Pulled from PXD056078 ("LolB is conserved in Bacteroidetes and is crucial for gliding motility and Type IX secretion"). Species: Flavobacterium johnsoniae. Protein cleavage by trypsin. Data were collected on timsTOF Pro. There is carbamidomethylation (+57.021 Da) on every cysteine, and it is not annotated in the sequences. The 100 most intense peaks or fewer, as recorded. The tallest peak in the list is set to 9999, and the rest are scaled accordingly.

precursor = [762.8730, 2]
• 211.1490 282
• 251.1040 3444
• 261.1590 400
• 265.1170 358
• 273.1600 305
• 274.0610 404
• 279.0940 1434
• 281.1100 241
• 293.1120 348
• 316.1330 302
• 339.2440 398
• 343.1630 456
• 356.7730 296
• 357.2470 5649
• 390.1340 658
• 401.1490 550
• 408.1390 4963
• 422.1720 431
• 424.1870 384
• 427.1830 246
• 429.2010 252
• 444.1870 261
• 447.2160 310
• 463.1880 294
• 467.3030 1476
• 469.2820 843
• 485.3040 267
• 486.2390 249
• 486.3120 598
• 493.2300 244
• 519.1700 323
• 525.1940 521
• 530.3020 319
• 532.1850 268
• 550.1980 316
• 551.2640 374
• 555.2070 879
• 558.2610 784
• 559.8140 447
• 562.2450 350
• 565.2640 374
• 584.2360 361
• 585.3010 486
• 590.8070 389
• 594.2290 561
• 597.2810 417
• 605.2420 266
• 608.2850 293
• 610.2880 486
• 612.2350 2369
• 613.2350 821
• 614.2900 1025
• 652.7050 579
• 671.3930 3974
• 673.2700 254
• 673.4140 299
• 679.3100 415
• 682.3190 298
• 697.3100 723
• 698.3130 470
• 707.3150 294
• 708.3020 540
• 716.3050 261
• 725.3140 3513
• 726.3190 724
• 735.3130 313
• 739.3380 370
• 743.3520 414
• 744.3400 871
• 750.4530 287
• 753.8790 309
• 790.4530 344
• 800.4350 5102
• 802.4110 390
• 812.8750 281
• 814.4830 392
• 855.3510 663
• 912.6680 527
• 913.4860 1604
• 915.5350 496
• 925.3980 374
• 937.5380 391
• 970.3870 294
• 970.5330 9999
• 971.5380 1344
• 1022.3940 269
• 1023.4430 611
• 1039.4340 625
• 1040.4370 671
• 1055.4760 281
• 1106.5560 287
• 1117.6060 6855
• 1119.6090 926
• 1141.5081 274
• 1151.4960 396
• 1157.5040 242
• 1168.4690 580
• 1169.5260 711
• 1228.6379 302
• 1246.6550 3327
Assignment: DYEFGIEWQPIK (99%)
Chemical formula: C73H101N15O21; Precursor error: +1.2 ppm; Matched intensity: 64%; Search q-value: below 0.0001; Protein: Phosphate-selective porin O and P (SAMN05444388_11164, A0A1M7EWZ4); Location: 382-393; Taxon: Flavobacterium johnsoniae; Measured neutral mass: 1523.731 Da; Order not shown by the fragments: D1-Y2, P10-K12
Matched peaks: 357.2470 -> y3 | 485.3040 -> y4 | 671.3930 -> y5 | 800.4350 -> y6 | 970.5330 -> y8 | 1117.6060 -> y9 | 1246.6550 -> y10 | 279.0940 -> b2 | 408.1390 -> b3 | 555.2070 -> b4 | 612.2350 -> b5 | 725.3140 -> b6 | 1040.4370 -> b8 | 1228.6379 -> y10-H2O | 390.1340 -> b3-H2O | 594.2290 -> b5-H2O | 707.3150 -> b6-H2O | 251.1040 -> a2 | 584.2360 -> a5 | 753.8790 -> parent-H2O 2+ | 265.1170 -> internal-YE-CO | 293.1120 -> internal-YE | 444.1870 -> internal-EWQ | 613.2350 -> b5 iso1 | 726.3190 -> b6 iso1 | 971.5380 -> y8 iso1